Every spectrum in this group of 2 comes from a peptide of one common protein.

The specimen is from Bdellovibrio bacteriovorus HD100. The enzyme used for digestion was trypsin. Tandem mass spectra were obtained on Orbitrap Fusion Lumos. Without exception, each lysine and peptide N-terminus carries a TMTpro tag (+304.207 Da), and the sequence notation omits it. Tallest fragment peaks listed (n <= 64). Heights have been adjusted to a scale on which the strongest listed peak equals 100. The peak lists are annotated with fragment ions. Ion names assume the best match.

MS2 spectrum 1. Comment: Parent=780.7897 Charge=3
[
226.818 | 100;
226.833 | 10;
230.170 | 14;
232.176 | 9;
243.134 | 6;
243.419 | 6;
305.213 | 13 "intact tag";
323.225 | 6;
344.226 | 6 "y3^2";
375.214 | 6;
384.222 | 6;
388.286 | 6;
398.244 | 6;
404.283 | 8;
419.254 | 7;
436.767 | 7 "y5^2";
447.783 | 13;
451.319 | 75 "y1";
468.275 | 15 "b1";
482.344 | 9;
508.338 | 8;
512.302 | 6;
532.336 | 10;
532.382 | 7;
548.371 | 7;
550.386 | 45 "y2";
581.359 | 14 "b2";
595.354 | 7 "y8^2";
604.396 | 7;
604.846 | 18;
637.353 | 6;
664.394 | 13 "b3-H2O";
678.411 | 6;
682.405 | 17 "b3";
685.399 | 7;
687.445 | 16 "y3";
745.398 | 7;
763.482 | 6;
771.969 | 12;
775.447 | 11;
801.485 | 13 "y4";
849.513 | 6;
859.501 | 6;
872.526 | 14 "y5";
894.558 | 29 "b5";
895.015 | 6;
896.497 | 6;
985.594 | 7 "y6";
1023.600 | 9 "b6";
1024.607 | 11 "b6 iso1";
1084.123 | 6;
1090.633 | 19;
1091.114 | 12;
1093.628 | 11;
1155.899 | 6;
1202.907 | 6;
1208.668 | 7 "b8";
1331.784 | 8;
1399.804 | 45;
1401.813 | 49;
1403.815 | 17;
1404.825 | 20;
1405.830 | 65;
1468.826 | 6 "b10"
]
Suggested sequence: YLTVIEQGFLANHVK (99%)

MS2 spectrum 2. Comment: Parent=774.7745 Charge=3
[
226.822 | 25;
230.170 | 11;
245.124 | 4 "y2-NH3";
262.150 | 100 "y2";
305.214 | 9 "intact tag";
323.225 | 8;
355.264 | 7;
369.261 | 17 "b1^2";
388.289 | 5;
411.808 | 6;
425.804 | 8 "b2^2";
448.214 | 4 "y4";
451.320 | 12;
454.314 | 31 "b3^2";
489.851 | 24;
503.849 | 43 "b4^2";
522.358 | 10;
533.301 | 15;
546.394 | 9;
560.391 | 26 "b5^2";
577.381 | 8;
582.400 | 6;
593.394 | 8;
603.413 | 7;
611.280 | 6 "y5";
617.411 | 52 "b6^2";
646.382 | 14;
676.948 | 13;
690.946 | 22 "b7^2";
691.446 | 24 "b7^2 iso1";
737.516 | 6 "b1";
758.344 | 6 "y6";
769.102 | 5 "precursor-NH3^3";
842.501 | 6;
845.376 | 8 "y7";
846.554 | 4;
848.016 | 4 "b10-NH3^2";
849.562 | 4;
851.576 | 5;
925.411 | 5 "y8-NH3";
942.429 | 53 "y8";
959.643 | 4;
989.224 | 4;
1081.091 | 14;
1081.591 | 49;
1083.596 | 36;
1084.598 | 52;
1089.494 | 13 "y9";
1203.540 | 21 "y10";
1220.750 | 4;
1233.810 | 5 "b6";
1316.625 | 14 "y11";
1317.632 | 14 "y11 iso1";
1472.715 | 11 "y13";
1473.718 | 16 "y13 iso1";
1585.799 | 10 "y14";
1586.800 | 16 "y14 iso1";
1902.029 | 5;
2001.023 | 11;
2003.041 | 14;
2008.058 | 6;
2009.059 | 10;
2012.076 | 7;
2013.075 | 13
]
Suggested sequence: KIGVINFPSFYADSR (99%)

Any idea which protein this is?
Tail-specific protease (prc, Q6MP94).

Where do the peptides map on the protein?
YLTVIEQGFLANHVK (35-49), KIGVINFPSFYADSR (352-366).

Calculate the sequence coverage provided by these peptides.
Coverage 4% (30/673 residues).